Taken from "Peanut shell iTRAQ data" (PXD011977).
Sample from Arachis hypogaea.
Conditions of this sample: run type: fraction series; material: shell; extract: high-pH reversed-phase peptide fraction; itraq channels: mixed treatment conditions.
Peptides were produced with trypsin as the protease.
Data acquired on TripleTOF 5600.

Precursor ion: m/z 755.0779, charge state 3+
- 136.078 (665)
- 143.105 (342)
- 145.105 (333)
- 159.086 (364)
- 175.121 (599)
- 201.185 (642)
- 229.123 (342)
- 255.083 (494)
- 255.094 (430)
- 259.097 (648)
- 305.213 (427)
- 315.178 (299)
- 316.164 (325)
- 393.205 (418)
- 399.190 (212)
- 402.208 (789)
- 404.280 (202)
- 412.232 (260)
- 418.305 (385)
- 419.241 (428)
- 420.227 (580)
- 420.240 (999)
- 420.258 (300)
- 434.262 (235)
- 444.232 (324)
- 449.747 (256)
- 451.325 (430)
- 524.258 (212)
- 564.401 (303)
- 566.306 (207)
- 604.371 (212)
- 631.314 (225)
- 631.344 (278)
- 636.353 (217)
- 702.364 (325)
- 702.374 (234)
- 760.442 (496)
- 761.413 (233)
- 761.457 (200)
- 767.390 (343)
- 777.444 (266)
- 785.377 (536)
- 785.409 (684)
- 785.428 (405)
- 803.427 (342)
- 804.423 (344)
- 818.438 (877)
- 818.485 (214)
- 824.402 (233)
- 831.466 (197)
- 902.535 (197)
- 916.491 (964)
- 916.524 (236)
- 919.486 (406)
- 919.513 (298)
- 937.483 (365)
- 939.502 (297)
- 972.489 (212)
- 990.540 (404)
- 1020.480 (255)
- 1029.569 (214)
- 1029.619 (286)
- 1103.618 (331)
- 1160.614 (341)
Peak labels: 175.121 = y1 +R; 419.241 = y3 +PF; 818.438 = y8; 919.513 = y9 +T; 990.540 = y10 +A; 1103.618 = y11 +L; 420.240 = b1 +(+304.21)-D; 631.344 = b3 +PN; 702.374 = b4 +A; 803.427 = b5 +T; 916.491 = b6 +I; 1029.569 = b7 +I; 1160.614 = b8 +M; 402.208 = y3-NH3; 785.409 = b5-H2O; 316.164 = APF internal; 305.213 = whole tag; 804.423 = b5 iso1
Likeliest peptide: (+304.21)-DPNATIIMLATGTGIAPFR
Confidence: 99%
Formula: C94[13C]7H167N26[15N]O29S; Calculated monoisotopic mass: 2262.2349 Da; Mass error: -10.2 ppm; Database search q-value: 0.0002; From protein: Ferredoxin--NADP reductase, chloroplastic (Ahy_Scaffold1g107112, A0A444WUG6); Species: Arachis hypogaea